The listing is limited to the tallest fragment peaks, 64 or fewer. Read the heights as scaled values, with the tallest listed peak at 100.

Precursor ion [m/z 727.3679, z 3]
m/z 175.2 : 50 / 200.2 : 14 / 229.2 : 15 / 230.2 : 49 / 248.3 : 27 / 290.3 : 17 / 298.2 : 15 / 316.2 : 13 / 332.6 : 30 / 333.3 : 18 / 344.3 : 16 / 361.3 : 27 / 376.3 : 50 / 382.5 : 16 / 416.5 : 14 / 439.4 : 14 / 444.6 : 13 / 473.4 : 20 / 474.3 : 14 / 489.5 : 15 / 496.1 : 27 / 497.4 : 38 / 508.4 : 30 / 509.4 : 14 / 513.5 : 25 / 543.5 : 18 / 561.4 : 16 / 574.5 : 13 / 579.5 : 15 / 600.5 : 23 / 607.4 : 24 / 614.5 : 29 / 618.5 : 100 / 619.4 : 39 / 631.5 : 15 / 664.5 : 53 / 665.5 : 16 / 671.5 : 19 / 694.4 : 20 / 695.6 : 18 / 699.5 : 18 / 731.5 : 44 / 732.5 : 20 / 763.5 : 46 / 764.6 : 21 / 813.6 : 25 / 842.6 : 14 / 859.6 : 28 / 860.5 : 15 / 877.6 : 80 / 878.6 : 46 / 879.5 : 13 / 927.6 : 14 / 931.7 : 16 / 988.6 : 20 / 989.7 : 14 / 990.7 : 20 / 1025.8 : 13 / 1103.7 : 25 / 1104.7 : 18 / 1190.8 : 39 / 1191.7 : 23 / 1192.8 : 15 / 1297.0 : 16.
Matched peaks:
| m/z | ion |
|---|---|
| 175.2 | y1 |
| 290.3 | y2 |
| 361.3 | y3 |
| 474.3 | y4 |
| 561.4 | y5 |
| 618.5 | y6 |
| 731.5 | y7 |
| 859.6 | y8 |
| 988.6 | y9 |
| 1103.7 | y10 |
| 1190.8 | y11 |
| 508.4 | b2 |
| 607.4 | b3 |
| 664.5 | b4 |
| 763.5 | b5 |
| 877.6 | b6 |
| 990.7 | b7 |
| 344.3 | y3-17 |
| 579.5 | a3 |
| 509.4 | b2 iso1 |
| 619.4 | y6 iso1 |
| 665.5 | b4 iso1 |
| 732.5 | y7 iso1 |
| 764.6 | b5 iso1 |
| 878.6 | b6 iso1 |
| 989.7 | y9 iso1 |
| 1104.7 | y10 iso1 |
| 1191.7 | y11 iso1 |
Proposed peptide: (+229.16)-MM(+15.99)VGVNISDEQLGSIADR
P(correct): 0.60
Also possible: (+229.16)-M(+15.99)MVGVNISDEQLGSIADR (confidence 0.40)
The fragments leave the site open.
Species: Homo sapiens

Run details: Material from Homo sapiens was analysed. Protease: trypsin. These are HCD spectra acquired on Orbitrap Fusion. Fragment tolerance: 0.5 m/z.